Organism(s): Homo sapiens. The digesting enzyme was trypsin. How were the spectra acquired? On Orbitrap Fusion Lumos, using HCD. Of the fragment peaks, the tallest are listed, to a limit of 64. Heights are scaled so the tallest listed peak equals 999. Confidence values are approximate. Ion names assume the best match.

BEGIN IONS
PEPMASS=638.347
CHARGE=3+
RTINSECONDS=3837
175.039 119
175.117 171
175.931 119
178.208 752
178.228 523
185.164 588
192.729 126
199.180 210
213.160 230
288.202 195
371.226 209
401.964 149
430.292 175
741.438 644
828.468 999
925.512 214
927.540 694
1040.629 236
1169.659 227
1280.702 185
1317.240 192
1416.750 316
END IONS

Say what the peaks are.
- 175.117: y1
- 185.164: a2
- 213.160: b2
- 371.226: y5 2+
- 741.438: y5
- 828.468: y6
- 927.540: y7
- 1040.629: y8
- 1169.659: y9
- 1416.750: y11

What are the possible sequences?
#1 VLGQVSC[Carbamidomethyl]ELVSPK[GG]LNR (confident, 99%)

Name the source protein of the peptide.
Exosome complex component RRP45 (EXOSC9, Q06265), residues 55 to 70.

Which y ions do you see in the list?
y1, y5, y6, y7, y8, y9 and y11.

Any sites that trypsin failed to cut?
Zero.

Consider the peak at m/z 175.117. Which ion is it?
Assignment for m/z 175.117: y1, i.e. the last residue (R), charge 1+.